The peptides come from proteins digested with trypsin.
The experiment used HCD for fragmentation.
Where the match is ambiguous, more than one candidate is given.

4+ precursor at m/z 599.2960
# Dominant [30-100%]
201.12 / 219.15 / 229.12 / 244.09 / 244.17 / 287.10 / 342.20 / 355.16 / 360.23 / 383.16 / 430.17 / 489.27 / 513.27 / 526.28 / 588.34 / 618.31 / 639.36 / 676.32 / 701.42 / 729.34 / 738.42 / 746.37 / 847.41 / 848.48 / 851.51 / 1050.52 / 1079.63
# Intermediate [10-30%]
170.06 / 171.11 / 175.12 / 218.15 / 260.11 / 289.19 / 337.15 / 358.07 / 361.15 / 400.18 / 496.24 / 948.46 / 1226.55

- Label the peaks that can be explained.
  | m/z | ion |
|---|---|
| 218.15 | y2 |
| 289.19 | y3 |
| 360.23 | y4 |
| 489.27 | y5 |
| 618.31 | y6 |
| 746.37 | y7 |
| 847.41 | y8 |
| 948.46 | y9 |
| 1226.55 | y11 |
| 287.10 | b3 |
| 400.18 | b4 |
| 513.27 | b5 |
| 201.12 | y2-NH3 |
| 729.34 | y7-NH3 |
| 383.16 | b4-NH3 |
| 496.24 | b5-NH3 |
| 342.20 | DLL internal |
| 430.17 | WQD internal |

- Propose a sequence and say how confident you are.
    GNDLLVEIWQDYTTQEEAAAK (confidence 99%)